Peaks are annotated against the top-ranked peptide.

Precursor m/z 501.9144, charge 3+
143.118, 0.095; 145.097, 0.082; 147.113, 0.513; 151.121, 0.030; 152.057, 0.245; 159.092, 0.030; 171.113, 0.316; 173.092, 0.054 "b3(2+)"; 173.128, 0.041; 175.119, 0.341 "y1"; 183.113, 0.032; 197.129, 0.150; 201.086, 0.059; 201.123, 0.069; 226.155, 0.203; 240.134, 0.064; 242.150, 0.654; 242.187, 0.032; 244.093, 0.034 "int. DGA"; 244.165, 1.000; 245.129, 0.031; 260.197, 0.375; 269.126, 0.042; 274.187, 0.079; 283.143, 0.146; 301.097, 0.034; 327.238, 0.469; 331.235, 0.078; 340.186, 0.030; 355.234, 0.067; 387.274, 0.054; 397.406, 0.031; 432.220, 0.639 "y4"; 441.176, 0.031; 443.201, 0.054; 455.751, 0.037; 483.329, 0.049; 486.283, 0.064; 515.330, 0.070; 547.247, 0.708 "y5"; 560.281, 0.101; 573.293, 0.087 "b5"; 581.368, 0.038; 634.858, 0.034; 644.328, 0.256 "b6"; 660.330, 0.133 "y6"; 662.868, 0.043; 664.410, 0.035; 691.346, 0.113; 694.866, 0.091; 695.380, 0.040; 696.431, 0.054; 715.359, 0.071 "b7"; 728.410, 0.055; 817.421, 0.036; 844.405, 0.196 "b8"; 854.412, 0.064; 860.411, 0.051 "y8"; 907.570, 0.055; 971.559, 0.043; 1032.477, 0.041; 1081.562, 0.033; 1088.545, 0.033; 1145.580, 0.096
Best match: KTDDLAAELDGAQ[Deamidated]R
Probability: 95%
Also possible: none
Mods: deamidation on Q13
Chemical formula: C61H102N18O26
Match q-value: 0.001
Neutral mass: 1502.721 Da

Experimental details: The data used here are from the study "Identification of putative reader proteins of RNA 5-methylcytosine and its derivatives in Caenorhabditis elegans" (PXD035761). Sampled organism(s): Caenorhabditis elegans. Recorded for this sample: material: whole worm lysate, RNA bait pulldown; time: gravid adult; medium: NGM plates with E. coli HB101. Cleaved with trypsin. For these measurements the instrument was Q Exactive. These are deconvoluted peaks, so an ion of higher charge, the precursor included, can appear at its 1+ m/z.